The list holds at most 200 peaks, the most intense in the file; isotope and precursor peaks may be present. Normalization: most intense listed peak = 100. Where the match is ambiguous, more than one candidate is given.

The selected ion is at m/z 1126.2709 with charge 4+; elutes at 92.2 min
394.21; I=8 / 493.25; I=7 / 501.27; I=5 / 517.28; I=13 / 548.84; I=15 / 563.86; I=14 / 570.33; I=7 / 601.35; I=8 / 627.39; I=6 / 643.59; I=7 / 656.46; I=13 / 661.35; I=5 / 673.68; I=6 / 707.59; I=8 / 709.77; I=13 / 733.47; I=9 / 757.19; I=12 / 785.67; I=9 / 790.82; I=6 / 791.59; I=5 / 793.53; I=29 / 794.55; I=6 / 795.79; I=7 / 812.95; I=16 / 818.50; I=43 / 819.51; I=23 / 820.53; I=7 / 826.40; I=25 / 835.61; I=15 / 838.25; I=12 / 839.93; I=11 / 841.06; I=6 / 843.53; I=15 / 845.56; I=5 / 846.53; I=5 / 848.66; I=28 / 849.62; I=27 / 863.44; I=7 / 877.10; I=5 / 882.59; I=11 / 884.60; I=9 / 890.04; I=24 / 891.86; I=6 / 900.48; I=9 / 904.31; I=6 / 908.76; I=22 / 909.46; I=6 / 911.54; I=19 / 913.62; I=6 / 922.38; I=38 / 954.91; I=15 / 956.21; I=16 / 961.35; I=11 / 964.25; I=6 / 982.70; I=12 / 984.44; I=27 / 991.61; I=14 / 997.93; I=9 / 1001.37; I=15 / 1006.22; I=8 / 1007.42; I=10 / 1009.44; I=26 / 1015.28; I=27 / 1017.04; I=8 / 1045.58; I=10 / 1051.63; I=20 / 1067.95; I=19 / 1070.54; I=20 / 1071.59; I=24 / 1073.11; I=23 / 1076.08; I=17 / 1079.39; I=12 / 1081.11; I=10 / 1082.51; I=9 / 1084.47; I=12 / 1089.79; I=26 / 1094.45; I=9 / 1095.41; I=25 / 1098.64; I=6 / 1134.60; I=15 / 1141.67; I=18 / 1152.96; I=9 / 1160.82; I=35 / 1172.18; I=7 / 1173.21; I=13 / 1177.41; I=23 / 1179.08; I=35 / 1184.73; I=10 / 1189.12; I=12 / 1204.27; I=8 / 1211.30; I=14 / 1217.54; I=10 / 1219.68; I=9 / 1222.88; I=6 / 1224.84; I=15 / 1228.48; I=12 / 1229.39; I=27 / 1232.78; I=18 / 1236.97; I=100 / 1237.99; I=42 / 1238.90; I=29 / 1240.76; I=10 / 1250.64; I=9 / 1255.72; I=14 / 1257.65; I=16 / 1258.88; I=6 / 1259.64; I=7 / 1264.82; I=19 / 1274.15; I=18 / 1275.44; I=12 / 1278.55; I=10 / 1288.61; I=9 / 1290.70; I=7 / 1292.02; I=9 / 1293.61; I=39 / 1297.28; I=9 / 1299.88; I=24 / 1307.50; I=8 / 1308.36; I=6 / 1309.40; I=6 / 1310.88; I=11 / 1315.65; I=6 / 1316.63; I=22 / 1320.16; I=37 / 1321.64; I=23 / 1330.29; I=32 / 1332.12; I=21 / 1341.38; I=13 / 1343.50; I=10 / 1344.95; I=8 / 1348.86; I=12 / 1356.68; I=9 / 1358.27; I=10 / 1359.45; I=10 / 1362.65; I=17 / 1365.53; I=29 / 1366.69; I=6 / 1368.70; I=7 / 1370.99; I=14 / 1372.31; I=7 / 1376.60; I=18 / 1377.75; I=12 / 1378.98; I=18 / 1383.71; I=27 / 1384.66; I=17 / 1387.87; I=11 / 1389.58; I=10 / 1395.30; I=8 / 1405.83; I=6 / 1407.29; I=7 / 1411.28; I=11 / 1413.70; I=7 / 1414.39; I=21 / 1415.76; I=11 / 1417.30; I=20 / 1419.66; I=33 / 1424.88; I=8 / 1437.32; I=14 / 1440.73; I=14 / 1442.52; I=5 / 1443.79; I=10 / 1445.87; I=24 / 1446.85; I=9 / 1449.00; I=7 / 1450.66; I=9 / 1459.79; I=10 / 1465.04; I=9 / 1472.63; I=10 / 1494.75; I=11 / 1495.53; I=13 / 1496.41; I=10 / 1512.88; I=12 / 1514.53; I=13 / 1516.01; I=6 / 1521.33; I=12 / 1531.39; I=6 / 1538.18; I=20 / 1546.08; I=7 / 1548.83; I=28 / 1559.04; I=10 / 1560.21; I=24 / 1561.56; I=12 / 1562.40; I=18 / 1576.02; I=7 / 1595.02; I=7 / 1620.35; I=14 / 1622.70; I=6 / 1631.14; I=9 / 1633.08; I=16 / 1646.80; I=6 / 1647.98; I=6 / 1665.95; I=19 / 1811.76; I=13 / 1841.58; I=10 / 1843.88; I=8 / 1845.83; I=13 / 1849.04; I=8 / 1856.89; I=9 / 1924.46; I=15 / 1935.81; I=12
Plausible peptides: {"RDTANLFPQTSLTLHM[Oxidation]WPDTEGTFNVEC[Carbamidomethyl]LTTDHYTGGMK isolated at M+1": 0.80}
Fragment assignments: 493.25 [y5], 656.46 [y6 +Y], 793.53 [y7 +H], 1009.44 [y9 +TD], 1383.71 [y12 +C[Carbamidomethyl]LT], 863.44 [y15 2+ +NVE], 1330.29 [y23 2+], 818.50 [b7], 848.66 [b15 2+], 922.38 [b16 2+ +M[Oxidation]], 1015.28 [b17 2+ +W], 1264.82 [b22 2+], 1495.53 [b26 2+], 1494.75 [y13-H2O], 1236.97 [y22 2+ or b32 3+], 1445.87 [b13 or b25 2+], 794.55 [y7 13C], 819.51 [b7 13C], 1384.66 [y12 13C]

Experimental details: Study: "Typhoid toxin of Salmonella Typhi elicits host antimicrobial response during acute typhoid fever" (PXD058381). The sample material stems from Homo sapiens. Sample conditions: material: blood plasma, immunodepleted of 14 abundant proteins. Digestion protease: trypsin. Which instrument and fragmentation? LTQ Orbitrap Elite and CID. MS2 resolution: low (0.5 m/z tolerance).